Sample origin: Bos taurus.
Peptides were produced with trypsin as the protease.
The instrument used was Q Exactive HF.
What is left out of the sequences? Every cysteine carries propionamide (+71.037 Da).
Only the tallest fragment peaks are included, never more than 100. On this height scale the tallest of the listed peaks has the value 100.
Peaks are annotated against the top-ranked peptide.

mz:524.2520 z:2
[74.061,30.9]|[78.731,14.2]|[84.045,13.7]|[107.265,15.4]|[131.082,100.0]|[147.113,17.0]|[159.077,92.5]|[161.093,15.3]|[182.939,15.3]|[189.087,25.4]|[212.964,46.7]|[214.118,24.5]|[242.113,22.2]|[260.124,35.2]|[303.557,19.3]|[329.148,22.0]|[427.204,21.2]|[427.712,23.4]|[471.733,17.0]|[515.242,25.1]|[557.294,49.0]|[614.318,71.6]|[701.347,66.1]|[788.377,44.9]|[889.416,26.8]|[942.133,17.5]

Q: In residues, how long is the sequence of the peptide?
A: A total of 11 residues.

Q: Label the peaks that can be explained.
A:
- a2, 131.082
- b2, 159.077
- y6, 614.318
- y7, 701.347
- y5, 557.294
- y8, 788.377
- b3, 260.124
- immonium T, 74.061
- int. TS, 189.087
- prec-H2O 2+, 515.242
- b3-H2O, 242.113
- b4-H2O, 329.148
- y1, 147.113
- y10-H2O 2+, 471.733
- int. TS-CO, 161.093
- immonium E-H2O, 84.045

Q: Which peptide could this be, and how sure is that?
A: SATSSGPPSEK (99%)

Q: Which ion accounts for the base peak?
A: The identity of the m/z 131.082 peak is a2: the first 2 residues (SA), charge 1+, minus CO.

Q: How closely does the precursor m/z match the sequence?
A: The calculated m/z is 524.2513, so the error is +1.4 ppm.

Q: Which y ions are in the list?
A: y1, y5, y6, y7 and y8.

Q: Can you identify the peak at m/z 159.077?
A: It is b2 at m/z 159.077: the first 2 residues (SA), charge 1+.